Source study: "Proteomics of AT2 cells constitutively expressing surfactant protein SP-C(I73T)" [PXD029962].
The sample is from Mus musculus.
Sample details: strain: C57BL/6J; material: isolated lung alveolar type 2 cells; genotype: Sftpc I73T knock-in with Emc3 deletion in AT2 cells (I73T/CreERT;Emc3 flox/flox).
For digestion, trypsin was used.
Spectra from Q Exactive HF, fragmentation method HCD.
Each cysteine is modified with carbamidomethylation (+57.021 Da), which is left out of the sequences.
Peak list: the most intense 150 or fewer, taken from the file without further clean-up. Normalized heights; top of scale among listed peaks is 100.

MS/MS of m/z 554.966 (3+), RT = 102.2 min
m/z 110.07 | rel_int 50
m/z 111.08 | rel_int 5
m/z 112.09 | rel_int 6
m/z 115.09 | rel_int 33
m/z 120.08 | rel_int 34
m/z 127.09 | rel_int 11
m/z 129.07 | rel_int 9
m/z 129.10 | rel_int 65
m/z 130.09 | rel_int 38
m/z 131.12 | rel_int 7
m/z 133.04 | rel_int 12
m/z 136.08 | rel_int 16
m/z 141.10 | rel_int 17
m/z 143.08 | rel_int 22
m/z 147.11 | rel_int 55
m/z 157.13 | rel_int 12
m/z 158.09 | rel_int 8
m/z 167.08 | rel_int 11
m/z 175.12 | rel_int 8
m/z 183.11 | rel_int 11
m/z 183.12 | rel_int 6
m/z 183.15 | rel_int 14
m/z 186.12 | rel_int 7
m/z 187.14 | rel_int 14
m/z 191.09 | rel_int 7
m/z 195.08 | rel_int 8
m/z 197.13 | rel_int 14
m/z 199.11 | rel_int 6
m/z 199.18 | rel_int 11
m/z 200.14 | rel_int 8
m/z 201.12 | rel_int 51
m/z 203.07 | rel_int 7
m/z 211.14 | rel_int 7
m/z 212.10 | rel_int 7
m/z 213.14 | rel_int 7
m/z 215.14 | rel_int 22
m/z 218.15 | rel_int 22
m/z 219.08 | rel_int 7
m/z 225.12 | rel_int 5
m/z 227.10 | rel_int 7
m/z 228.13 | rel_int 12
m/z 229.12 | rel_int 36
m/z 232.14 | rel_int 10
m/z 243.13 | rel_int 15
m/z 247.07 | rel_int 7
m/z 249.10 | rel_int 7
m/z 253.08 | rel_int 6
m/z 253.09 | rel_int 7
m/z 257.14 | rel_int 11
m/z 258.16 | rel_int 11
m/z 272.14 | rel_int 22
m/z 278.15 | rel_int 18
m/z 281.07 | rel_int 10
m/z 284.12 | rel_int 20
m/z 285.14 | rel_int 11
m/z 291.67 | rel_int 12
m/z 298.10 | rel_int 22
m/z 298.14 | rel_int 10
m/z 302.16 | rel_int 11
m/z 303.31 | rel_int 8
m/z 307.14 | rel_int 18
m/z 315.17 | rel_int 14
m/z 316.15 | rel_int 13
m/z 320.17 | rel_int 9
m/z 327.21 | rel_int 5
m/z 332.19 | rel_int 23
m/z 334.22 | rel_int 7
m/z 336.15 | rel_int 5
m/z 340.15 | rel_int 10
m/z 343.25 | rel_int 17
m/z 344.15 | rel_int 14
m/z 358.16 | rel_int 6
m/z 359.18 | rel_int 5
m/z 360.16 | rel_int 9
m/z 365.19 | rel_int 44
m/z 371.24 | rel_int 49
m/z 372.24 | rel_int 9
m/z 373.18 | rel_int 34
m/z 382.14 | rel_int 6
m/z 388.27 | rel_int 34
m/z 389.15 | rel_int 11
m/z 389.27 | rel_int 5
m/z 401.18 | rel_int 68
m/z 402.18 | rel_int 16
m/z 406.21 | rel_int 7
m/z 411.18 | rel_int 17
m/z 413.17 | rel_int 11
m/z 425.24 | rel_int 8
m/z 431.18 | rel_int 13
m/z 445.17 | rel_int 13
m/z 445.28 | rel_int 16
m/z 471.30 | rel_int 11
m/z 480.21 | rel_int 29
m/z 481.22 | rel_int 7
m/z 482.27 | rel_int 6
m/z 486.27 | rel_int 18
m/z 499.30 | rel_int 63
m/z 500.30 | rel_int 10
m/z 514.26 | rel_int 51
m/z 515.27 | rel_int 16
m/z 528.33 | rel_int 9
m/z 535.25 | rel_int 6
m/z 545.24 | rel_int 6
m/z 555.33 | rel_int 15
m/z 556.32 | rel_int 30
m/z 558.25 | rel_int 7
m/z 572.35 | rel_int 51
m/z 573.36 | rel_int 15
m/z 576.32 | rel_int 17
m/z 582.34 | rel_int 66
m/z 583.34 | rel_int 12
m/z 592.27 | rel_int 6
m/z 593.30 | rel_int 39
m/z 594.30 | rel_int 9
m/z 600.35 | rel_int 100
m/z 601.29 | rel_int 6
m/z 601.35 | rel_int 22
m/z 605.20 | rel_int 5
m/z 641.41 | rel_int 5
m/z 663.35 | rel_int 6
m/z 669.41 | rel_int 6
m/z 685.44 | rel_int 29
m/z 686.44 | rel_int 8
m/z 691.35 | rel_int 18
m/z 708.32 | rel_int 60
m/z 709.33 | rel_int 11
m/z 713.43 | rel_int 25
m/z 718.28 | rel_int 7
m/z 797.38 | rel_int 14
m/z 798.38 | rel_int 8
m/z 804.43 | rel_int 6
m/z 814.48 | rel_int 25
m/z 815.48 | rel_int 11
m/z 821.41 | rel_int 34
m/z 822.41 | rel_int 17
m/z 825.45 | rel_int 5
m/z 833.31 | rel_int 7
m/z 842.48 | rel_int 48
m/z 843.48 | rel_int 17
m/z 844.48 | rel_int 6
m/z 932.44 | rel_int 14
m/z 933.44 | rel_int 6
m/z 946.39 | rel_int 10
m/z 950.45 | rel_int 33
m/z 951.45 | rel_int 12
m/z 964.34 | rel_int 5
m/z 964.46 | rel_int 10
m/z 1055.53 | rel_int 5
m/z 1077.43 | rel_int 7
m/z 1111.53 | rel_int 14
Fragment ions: 112.09 -> Imm-R-NH3; 129.10 -> y1-H2O; 130.09 -> y1-NH3; 147.11 -> y1; 186.12 -> b3++; 258.16 -> b2; 278.15 -> y2; 291.67 -> b5-H2O++; 298.14 -> LDS-H2O internal; 316.15 -> LDS internal; 340.15 -> EID-H2O internal; 343.25 -> a3; 344.15 -> DLD internal; 358.16 -> EID internal; 365.19 -> y3; 371.24 -> b3; 372.24 -> b3 isotope; 431.18 -> DLDS internal; 471.30 -> a4; 480.21 -> y4; 481.22 -> y4 isotope; 482.27 -> b4-NH3; 499.30 -> b4; 500.30 -> b4 isotope; 572.35 -> a5; 573.36 -> a5 isotope; 582.34 -> b5-H2O; 583.34 -> b5-H2O isotope; 593.30 -> y5; 594.30 -> y5 isotope; 600.35 -> b5; 601.35 -> b5 isotope; 685.44 -> a6; 686.44 -> a6 isotope; 708.32 -> y6; 709.33 -> y6 isotope; 713.43 -> b6; 814.48 -> a7; 815.48 -> a7 isotope; 821.41 -> y7; 822.41 -> y7 isotope; 825.45 -> b7-NH3; 842.48 -> b7; 843.48 -> b7 isotope; 844.48 -> b7 2nd isotope; 932.44 -> y8-H2O; 933.44 -> y8-H2O isotope; 950.45 -> y8; 951.45 -> y8 isotope
Putative IDs:
  RTLQTLEIDLDSMK (firm)
PTMs: none; Chemical formula: C70H123N19O25S; Calculated mass: 1661.8658 Da; Cleavages seen: 12 of 13; Protein: Keratin, type I cytoskeletal 18 (Krt18, P05784); Protein positions: 294-307; Taxon: Mus musculus